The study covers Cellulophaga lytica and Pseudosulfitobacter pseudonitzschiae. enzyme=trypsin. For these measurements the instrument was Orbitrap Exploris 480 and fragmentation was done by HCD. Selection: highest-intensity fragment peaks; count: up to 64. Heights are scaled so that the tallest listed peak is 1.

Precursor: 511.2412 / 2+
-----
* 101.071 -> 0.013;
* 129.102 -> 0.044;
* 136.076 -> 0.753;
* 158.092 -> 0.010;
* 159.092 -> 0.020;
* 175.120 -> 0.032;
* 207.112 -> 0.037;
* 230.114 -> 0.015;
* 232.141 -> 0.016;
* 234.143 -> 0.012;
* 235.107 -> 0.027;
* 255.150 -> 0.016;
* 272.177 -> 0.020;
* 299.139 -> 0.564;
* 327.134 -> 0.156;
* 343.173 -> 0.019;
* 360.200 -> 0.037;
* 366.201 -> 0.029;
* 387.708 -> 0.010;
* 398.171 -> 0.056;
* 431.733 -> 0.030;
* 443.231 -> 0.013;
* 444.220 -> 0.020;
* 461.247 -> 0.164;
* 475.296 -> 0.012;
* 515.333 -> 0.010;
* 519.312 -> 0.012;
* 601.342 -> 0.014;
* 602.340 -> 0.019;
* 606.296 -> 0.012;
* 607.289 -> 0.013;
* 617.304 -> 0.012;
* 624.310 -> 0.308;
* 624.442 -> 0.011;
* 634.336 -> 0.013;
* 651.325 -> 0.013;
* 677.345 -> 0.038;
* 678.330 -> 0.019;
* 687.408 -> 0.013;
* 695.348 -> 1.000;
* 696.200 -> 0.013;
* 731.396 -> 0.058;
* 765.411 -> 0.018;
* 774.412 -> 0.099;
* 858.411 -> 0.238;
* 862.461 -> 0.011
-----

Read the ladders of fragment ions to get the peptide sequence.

Precursor (2+) at m/z 511.2412: neutral mass 1020.468 Da.

Here is the y series, read from the C-terminus and starting from water plus a proton (19.018):
y1 175.120: +156.102 = R
y2 232.141: +57.021 = G
y3 360.200: +128.059 = Q
y4 461.247: +101.047 = T
y5 624.310: +163.063 = Y
y6 695.348: +71.038 = A
y7 858.411: +163.063 = Y
The last y ion falls 163.06 short of MH+, which corresponds to Y

b ladder (N-terminus first), start = proton (1.007):
b2 327.134: +326.127 = perhaps Y + Y
b3 398.171: +71.037 = A

YYAYTQGR is the matched peptide, and its calculated mass is 1020.466 Da.

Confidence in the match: almost certain
Fragment annotation:
Q immonium: 101.071
Y immonium: 136.076
y1-NH3: 158.092
y1: 175.120
int YA-CO: 207.112
int TQ: 230.114
y2: 232.141
int YA: 235.107
a2: 299.139
b2: 327.134
y3-NH3: 343.173
y3: 360.200
b3: 398.171
y4-NH3: 444.220
y4: 461.247
y5-H2O: 606.296
y5-NH3: 607.289
y5: 624.310
y6: 695.348
y7: 858.411